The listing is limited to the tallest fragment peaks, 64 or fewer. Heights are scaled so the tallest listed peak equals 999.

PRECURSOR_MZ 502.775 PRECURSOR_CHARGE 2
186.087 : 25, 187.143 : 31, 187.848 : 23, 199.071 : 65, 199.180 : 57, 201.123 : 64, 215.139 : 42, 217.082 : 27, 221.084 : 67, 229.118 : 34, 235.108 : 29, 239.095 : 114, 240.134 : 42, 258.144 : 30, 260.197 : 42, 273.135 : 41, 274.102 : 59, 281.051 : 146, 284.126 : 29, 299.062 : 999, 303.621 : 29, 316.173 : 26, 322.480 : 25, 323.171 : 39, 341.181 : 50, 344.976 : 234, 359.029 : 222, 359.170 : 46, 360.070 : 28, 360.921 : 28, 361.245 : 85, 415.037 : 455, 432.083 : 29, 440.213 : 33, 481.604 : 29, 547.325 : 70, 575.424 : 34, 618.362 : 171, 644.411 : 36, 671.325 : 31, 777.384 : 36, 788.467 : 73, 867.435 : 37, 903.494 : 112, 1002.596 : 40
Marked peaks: 199.071 b2-H2O; 217.082 b2; 260.197 y2; 274.102 b3; 361.245 y3; 440.213 b5-H2O; 547.325 y4; 618.362 y5; 788.467 y7; 903.494 y8
Candidates, best first: {"TN[Deamidated]GIAWTLK": "99%"}
Elemental formula: C46H73N11O14; Monoisotopic mass: 1003.5338 Da; Share of listed intensity explained: 19%; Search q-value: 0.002; Source protein: Succinate/fumarate oxidoreductase, iron-sulfur protein, putative (CT2041, Q8KAW0); Protein positions: 285-293; Protein's organism: Chlorobaculum tepidum; Precursor neutral mass: 1003.535 Da; Order taken from the database: L8-K9

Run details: Species sampled: Chlorobaculum tepidum TLS. Sample details: material: whole cell lysate; time: 40 hours post incubation. Enzymatic digestion was performed using trypsin. Method used for fragmentation: HCD.